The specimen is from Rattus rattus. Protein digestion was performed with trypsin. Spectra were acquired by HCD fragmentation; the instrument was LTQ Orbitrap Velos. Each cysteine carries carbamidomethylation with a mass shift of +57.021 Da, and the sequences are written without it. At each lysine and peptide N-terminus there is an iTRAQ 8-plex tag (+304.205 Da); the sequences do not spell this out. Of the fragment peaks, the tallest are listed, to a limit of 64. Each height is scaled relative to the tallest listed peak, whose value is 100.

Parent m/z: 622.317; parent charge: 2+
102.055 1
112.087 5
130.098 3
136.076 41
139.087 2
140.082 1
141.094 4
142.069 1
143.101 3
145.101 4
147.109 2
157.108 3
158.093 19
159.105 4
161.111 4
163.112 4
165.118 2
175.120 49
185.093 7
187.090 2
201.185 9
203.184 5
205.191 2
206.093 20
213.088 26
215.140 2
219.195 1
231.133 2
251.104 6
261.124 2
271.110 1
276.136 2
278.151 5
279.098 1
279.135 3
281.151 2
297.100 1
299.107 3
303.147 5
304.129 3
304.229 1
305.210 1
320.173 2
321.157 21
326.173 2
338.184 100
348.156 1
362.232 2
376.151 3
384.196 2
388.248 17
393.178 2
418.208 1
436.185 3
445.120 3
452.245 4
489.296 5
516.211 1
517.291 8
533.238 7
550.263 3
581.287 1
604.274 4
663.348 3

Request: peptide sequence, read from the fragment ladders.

From precursor m/z 622.317 and charge 2+, the neutral mass comes to 1242.619 Da.

We read the y series from the C-terminus, starting from water plus a proton (19.018):
y1 175.120: +156.102 = R
y2 338.184: +163.064 = Y
y4 550.263: +212.079 = a mass that would fit D + P
y5 663.348: +113.085 = L/I
Taking the last y ion from MH+ leaves 580.28 = a mass that would fit E + M(+15.99), after taking off the terminal +304.21

b series, read from the N-terminus, beginning at a proton (1.007):
b1 452.245: +451.238 = M(+15.99) with the terminal +304.21
b2 581.287: +129.042 = E

Partial sequence: M(ox)EL[gap 212.079]YR. Mass does not tell L from I, so L stands for either.

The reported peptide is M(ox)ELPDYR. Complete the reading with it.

212.079: PD, 212.080 by calculation
Total: 1242.622 Da calculated, 1242.619 Da from the precursor.

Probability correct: 99%
Peak annotations: imm. E = 102.06, imm. R-NH3 = 112.09, imm. Y = 136.08, y1-H2O = 157.11, y1-NH3 = 158.09, y1 = 175.12, internal PD-CO = 185.09, internal PD = 213.09, internal DY-CO = 251.10, internal DY = 279.10, whole tag = 305.21, y2-H2O = 320.17, y2-NH3 = 321.16, internal LPD = 326.17, y2 = 338.18, internal PDY = 376.15, y3-NH3 = 436.19, b1 = 452.25, b2-CH4SO = 517.29, y4-NH3 = 533.24, y4 = 550.26, b2 = 581.29, y5 = 663.35